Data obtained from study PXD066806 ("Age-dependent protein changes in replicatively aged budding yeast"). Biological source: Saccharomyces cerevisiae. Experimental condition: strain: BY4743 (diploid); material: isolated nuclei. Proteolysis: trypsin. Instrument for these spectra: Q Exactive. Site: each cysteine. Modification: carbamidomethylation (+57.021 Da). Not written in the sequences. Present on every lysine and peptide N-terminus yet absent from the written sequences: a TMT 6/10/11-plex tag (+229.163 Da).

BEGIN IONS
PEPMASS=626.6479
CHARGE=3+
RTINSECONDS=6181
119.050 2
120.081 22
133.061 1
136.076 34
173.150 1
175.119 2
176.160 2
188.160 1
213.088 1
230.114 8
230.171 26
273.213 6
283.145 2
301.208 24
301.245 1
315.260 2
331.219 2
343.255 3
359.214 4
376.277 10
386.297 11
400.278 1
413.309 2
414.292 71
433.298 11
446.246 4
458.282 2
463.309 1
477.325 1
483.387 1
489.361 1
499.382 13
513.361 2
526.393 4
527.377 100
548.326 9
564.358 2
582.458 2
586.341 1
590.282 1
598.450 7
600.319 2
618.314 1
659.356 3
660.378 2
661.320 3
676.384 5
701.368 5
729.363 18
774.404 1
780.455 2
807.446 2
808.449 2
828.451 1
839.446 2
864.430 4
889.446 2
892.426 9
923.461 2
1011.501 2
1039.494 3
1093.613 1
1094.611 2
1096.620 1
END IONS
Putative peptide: ESPGEYFYQDGK
Confidence: confident
Mods: only the fixed ones
Chemical formula: C80[13C]8H126N16[15N]2O27
Precursor error: -1.6 ppm
Matched intensity: 36%
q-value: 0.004
Precursor neutral mass: 1876.922 Da
Stretches of unproven order: P3-G4
Fragment annotation: 120.08 -> immonium F; 136.08 -> immonium Y; 230.17 -> cleaved tag; 331.22 -> a1; 359.21 -> b1; 376.28 -> y1; 433.30 -> y2; 446.25 -> b2; 548.33 -> y3; 600.32 -> b4; 659.36 -> y4-NH3; 676.38 -> y4; 701.37 -> a5; 729.36 -> b5; 839.45 -> y5; 864.43 -> a6; 892.43 -> b6; 1011.50 -> a7; 1039.49 -> b7